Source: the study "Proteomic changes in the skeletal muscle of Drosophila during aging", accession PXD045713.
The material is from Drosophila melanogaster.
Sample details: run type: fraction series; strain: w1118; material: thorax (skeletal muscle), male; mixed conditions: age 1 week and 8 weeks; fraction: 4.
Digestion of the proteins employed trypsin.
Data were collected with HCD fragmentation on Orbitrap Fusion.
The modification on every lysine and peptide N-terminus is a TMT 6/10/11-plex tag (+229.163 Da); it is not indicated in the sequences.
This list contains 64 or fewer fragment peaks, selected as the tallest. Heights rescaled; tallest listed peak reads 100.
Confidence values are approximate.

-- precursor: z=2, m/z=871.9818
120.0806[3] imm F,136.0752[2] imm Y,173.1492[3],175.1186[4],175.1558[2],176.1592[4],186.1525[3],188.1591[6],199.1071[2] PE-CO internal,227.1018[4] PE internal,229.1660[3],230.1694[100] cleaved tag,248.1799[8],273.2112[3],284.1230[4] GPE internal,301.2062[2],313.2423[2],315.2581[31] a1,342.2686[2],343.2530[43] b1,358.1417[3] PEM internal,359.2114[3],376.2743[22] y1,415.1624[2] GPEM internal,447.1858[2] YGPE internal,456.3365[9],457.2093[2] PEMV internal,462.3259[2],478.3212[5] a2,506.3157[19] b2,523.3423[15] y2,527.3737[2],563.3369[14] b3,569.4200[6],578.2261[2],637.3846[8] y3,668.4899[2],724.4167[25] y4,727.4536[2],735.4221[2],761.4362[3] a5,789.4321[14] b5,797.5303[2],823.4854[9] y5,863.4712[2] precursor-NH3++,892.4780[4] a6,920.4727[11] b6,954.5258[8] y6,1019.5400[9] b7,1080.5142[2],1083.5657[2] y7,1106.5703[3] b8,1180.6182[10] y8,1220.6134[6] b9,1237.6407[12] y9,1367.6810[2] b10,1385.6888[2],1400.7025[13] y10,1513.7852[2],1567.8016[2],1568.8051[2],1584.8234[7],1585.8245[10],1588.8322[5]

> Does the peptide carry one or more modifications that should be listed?
No, nothing to report.

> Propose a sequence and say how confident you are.
IYGPEMVSNFK
Confidence in the match: 0.99

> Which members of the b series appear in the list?
b1, b2, b3, b5, b6, b7, b8, b9 and b10.

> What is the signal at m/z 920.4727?
m/z 920.4727, ion b6, the first 6 residues (IYGPEM), charge 1+.

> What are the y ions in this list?
y1, y2, y3, y4, y5, y6, y7, y8, y9 and y10.